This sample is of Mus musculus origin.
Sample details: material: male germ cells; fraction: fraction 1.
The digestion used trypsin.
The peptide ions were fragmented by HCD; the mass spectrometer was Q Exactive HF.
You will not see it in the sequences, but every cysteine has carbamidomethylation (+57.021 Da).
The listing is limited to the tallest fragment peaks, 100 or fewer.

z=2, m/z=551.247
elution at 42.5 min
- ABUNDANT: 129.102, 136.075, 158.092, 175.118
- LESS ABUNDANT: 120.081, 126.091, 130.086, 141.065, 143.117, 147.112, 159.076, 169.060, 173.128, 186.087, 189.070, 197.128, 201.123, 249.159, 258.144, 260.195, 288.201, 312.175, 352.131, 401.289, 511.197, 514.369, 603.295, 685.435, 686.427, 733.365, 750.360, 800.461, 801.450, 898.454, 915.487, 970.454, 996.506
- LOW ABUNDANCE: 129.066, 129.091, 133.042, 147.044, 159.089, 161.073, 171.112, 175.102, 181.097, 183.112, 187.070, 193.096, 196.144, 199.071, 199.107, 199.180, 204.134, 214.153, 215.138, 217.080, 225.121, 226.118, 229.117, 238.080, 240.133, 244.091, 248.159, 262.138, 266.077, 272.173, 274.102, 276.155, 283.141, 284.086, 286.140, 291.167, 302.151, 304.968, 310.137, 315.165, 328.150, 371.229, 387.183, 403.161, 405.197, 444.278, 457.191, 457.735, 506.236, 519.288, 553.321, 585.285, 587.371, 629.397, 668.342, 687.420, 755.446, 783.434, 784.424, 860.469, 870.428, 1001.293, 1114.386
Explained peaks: 147.112 y1, 276.155 y2, 405.197 y3, 506.236 y4, 603.295 y5, 302.151 y5^2+, 750.360 y6, 970.454 y8, 189.070 b2, 352.131 b3, 129.102 y1-18, 130.086 y1-17, 258.144 y2-18, 387.183 y3-18, 585.285 y5-18, 161.073 a2, 310.137 internal PTE-18, 328.150 internal PTE, 457.191 internal PTEE, 120.081 F immonium, 136.075 Y immonium
Matches:
* MGYFPTEEK - very high
Modified residues: none
Calculated monoisotopic mass: 1100.4848 Da
Cleavages seen: 8 of 8
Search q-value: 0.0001
Protein: Claspin (Clspn, Q80YR7)
Protein positions: 713-721
Order taken from the database: none